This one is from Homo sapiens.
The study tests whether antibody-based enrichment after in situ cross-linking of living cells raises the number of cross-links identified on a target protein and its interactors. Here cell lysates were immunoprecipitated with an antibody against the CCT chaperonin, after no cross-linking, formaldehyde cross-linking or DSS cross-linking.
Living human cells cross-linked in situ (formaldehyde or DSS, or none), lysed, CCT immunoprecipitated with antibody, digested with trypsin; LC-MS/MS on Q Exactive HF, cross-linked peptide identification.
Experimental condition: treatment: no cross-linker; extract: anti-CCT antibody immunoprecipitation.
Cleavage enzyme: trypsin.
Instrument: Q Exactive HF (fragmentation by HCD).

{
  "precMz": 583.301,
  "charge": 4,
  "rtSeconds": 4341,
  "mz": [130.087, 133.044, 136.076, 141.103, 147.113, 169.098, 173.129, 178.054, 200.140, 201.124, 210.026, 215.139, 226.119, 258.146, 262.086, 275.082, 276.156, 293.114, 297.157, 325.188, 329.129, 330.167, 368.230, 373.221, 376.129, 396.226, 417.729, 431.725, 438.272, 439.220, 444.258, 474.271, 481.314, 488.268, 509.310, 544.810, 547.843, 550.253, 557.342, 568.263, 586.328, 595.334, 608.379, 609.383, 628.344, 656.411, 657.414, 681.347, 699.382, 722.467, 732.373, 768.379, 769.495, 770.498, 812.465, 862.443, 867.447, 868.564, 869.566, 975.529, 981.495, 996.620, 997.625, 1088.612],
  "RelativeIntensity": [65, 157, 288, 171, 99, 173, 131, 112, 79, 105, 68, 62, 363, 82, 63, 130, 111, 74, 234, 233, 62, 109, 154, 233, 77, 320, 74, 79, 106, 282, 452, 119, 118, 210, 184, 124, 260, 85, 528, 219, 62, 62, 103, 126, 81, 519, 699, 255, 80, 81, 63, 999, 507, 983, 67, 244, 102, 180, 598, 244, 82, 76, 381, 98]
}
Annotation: 147.113 (y1 +K); 276.156 (y2 +E); 439.220 (y3 +Y); 568.263 (y4 +E); 681.347 (y5 +L); 768.379 (y6 +S); 867.447 (y7 +V); 981.495 (y8 +N); 628.344 (b5); 699.382 (b6 +A); 862.443 (b7 +Y); 431.725 (b7^2); 975.529 (b8 +I); 488.268 (b8^2); 1088.612 (b9 +L); 544.810 (b9^2); 595.334 (b10^2 +T); 732.373 (b12^2 +C[+57.0215]N); 130.087 (y1-NH3); 258.146 (y2-H2O); 550.253 (y4-H2O); 586.328 (b10-H2O^2); 330.167 (internal-SLE); 376.129 (internal-TC[+57.0215]N); 133.044 (immonium C(cam)); 136.076 (immonium Y)
Best match: KRVEDAYILTC[+57.0215]NVSLEYEK
Confidence: very high
Not ruled out: -
Chemical formula: C102H164N26O34S | Share of listed intensity explained: 33% | Bonds covered: 14 of 18 | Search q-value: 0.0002 | Species: Homo sapiens